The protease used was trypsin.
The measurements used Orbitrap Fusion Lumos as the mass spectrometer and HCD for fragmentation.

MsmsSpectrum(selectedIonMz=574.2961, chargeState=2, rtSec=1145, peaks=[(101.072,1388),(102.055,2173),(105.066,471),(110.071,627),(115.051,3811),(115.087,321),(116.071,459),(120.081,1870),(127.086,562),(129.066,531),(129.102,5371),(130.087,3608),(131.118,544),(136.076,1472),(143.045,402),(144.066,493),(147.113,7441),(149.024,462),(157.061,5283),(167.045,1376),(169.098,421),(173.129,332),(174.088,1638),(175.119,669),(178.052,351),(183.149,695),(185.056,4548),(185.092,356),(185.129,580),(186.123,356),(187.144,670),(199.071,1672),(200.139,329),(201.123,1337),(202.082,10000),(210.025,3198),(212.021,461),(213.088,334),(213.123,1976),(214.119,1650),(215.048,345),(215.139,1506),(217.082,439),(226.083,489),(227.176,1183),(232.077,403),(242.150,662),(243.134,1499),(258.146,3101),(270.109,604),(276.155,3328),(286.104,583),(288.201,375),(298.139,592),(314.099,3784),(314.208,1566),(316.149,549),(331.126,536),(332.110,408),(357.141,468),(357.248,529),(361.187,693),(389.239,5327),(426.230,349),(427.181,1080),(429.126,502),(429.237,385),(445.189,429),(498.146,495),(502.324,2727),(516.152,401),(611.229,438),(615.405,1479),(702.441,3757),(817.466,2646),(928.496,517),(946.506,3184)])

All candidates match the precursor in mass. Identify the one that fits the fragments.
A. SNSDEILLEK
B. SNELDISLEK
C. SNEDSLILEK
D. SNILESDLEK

Option C.

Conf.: confident
Fragment assignments: {"102.055": "immonium E", "129.102": "y1-H2O", "130.087": "y1-NH3", "147.113": "y1", "173.129": "internal-SL-CO", "174.088": "a2", "185.056": "b2-NH3", "201.123": "internal-SL", "202.082": "b2", "215.139": "internal-LE-CO", "227.176": "internal-LI", "243.134": "internal-LE", "258.146": "y2-H2O", "276.155": "y2", "298.139": "internal-DSL-H2O", "314.099": "b3-NH3", "314.208": "internal-SLI", "316.149": "internal-DSL", "331.126": "b3", "332.110": "internal-EDS", "389.239": "y3", "429.126": "b4-NH3", "429.237": "internal-DSLI", "502.324": "y4", "516.152": "b5-NH3", "615.405": "y5", "702.441": "y6", "817.466": "y7", "928.496": "y8-H2O", "946.506": "y8"}